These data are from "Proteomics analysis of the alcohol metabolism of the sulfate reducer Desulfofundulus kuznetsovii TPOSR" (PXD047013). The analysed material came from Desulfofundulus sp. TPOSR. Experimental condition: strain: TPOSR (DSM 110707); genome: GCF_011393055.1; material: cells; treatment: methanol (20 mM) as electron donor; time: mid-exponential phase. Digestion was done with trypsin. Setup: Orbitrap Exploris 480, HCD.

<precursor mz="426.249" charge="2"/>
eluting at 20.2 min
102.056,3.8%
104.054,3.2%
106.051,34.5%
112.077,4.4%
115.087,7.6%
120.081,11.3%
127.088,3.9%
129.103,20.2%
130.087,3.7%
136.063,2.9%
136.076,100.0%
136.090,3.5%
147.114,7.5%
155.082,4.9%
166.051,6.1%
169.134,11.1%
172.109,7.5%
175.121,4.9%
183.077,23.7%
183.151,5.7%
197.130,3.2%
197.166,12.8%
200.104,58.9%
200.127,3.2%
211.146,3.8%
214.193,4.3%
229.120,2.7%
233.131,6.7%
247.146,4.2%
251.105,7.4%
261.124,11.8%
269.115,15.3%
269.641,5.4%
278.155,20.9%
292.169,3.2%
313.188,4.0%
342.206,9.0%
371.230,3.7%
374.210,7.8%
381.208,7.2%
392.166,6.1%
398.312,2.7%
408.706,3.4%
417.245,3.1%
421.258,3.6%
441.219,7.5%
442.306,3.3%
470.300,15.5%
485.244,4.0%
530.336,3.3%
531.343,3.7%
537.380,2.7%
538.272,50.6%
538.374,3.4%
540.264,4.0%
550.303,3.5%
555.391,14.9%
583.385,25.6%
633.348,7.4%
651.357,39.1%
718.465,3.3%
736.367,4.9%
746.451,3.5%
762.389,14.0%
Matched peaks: 106.051 y1, 269.115 y2, 371.230 b3, 470.300 b4, 583.385 b5, 746.451 b6, 251.105 y2-H2O, 214.193 a2, 442.306 a4, 555.391 a5, 417.245 precursor-H2O^2, 342.206 internal IEV, 102.056 imm. E, 136.076 imm. Y
ID: KIEVIYS, good, 90%
PTMs: none | Formula: C40H66N8O12 | Monoisotopic mass: 850.4800 Da | Bond coverage: 4 of 6 | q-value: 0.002